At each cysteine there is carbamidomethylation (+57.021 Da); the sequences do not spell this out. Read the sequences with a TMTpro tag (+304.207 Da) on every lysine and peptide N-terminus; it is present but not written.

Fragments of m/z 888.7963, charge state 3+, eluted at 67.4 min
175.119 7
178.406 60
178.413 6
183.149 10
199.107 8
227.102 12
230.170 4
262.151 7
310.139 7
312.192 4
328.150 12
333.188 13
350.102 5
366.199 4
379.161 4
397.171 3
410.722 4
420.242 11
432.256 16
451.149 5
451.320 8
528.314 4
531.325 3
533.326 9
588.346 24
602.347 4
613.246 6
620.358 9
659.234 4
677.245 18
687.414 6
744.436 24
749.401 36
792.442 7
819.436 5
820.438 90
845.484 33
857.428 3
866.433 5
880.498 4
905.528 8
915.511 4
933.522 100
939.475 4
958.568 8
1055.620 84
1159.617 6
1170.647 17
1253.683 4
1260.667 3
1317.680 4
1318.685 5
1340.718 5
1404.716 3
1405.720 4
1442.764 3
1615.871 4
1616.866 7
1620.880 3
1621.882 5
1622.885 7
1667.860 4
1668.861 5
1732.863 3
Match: DLSEALPETSM[+15.9949]DPITGVGVVASR (prob. 0.99)
Modifications: oxidation on M11
Backbone bonds with an ion: 21 of 22
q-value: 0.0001
Order taken from the database: P7-E8
Assignments: 175.119: y1; 262.151: y2; 333.188: y3; 432.256: y4; 531.325: y5; 588.346: y6; 687.414: y7; 744.436: y8; 845.484: y9; 958.568: y10; 1055.620: y11; 528.314: y11^2; 1170.647: y12; 1317.680: y13; 1404.716: y14; 866.433: y17^2; 420.242: b1; 533.326: b2; 620.358: b3; 749.401: b4; 820.438: b5; 933.522: b6; 1159.617: b8; 1260.667: b9; 1253.683: y13-CH4SO; 1340.718: y14-CH4SO; 1667.860: y17-CH4SO; 857.428: y17-H2O^2; 602.347: b3-H2O; 915.511: b6-H2O; 792.442: a5; 905.528: a6; 199.107: internal PE-CO; 227.102: internal PE; 310.139: internal PET-H2O; 312.192: internal PIT; 328.150: internal PET; 350.102: internal SM[+15.9949]D; 451.149: internal TSM[+15.9949]D; 677.245: internal PETSM[+15.9949]D; 1318.685: y13 M+1; 1405.720: y14 M+1; 1668.861: y17-CH4SO M+1

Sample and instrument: The sample was sourced from Homo sapiens. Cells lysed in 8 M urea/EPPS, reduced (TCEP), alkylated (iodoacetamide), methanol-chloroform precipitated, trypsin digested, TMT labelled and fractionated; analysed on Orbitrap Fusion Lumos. Digest: trypsin. Setup: Orbitrap Fusion Lumos, HCD.